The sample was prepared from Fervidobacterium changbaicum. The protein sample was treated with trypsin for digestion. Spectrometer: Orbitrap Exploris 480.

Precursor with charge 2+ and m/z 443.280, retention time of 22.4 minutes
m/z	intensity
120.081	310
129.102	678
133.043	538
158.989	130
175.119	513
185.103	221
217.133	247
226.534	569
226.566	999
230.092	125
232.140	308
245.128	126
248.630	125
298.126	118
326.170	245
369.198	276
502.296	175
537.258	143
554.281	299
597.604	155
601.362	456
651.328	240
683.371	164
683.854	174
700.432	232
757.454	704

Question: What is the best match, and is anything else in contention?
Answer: KGVVVLDR - 99%

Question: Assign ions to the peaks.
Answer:
| m/z | ion |
|---|---|
| 175.119 | y1 |
| 502.296 | y4 |
| 601.362 | y5 |
| 700.432 | y6 |
| 757.454 | y7 |